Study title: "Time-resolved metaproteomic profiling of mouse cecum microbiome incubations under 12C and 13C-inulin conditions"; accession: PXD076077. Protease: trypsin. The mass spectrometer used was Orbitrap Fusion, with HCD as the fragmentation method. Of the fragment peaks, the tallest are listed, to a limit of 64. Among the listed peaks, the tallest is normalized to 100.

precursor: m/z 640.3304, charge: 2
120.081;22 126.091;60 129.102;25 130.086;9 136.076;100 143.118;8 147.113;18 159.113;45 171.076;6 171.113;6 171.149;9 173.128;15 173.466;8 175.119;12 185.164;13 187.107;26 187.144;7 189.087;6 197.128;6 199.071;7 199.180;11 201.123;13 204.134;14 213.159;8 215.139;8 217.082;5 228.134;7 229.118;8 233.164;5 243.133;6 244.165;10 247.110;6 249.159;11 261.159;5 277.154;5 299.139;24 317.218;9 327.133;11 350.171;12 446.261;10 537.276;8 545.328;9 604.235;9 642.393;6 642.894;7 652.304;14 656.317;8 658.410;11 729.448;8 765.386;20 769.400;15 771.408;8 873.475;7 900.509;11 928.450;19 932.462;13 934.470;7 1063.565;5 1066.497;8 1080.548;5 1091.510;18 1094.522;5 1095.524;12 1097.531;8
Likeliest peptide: ESYGNALVELGK
Reliability: more likely than not
Other contenders: ESYGNALVEIGK - less likely
Mass alone cannot separate the I and L versions.
Peak annotations (first sequence): y1 +K (147.11); y2 +G (204.13); y3 +L (317.22); y4 +E (446.26); y5 +V (545.33); y6 +L (658.41); y7 +A (729.45); y9 +GN (900.51); b2 +ES (217.08); y1-18 (129.10); y1-17 (130.09); y2-17 (187.11); b2-18 (199.07); b6-18 (604.24); a2 (189.09); Y immonium (136.08)